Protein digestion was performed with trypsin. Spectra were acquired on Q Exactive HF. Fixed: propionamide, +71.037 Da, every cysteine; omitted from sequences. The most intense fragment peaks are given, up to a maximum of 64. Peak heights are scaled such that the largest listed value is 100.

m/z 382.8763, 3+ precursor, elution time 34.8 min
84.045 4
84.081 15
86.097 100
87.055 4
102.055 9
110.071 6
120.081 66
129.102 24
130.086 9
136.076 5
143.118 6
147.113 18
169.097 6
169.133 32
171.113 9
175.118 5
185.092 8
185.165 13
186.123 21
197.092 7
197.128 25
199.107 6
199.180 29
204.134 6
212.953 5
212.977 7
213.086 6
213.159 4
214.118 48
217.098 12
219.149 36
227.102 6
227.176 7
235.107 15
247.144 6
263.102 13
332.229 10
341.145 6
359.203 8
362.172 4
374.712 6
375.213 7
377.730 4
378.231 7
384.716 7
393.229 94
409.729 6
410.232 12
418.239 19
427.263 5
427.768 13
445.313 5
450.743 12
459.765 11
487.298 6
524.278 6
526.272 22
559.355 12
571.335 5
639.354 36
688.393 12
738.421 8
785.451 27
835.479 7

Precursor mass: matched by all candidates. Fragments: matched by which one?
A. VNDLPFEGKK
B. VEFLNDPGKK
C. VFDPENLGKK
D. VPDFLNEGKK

Answer: C, VFDPENLGKK.

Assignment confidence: confident, 98%
Assigned peaks: 84.045 [E-H2O immonium]; 84.081 [K-NH3 immonium]; 86.097 [L/I immonium]; 87.055 [N immonium]; 102.055 [E immonium]; 120.081 [F immonium]; 129.102 [y1-H2O]; 130.086 [y1-NH3]; 143.118 [internal LG-CO]; 147.113 [y1]; 171.113 [internal LG]; 185.092 [internal DP-CO]; 186.123 [internal GK]; 199.107 [internal PE-CO]; 213.086 [internal DP]; 219.149 [a2]; 227.102 [internal PE]; 235.107 [internal FD-CO]; 247.144 [b2]; 263.102 [internal FD]; 332.229 [y3]; 341.145 [internal PEN]; 362.172 [b3]; 384.716 [y7-NH3^2]; 393.229 [y7^2]; 445.313 [y4]; 450.743 [y8^2]; 524.278 [y9^2]; 559.355 [y5]; 688.393 [y6]; 785.451 [y7]
Probable co-eluting peptide: VNVPVIGGHAGK/3 at m/z 383.22, with 204.134 [y2]; 214.118 [b2]; 526.272 [y6]; 639.354 [y7]; 738.421 [y8]; 835.479 [y9]